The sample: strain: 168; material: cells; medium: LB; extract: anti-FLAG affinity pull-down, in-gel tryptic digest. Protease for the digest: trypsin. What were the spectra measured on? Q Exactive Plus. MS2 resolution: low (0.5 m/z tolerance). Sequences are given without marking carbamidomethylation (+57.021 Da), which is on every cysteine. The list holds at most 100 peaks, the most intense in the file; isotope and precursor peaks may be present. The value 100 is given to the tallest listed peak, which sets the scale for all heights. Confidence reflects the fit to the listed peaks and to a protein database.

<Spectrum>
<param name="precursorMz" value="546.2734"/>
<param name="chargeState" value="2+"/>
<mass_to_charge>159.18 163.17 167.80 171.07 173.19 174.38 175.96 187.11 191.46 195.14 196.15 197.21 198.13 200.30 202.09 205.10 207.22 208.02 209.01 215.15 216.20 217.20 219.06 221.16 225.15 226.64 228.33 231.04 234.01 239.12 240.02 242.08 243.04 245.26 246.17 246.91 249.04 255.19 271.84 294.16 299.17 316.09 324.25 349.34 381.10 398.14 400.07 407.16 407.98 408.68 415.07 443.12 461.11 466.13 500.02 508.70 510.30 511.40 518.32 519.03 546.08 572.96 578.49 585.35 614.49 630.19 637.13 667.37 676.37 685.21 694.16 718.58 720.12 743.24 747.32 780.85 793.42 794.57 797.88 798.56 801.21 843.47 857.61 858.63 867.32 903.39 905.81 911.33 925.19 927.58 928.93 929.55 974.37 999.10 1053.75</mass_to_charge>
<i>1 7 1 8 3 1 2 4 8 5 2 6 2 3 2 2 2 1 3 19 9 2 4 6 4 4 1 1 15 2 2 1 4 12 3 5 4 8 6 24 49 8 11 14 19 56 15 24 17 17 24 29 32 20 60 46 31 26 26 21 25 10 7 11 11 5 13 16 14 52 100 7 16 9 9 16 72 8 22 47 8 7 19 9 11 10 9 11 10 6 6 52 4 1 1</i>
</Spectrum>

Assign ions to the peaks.
163.17 y2; 294.16 y3; 407.16 y4; 637.13 y6; 694.16 y7; 793.42 y8; 171.07 b2; 299.17 b3; 398.14 b4; 685.21 b7; 798.56 b8; 929.55 b9; 518.32 y5-H2O; 676.37 y7-H2O; 903.39 y9-H2O; 381.10 b4-NH3; 667.37 b7-H2O; 911.33 b9-H2O; 794.57 y8 iso1

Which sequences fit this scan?
GIQVGTEIMSG, 0.99

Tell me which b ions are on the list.
b2, b3, b4, b7, b8 and b9.

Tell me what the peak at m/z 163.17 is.
Identity of m/z 163.17: y2 - the last 2 residues (SG), charge 1+.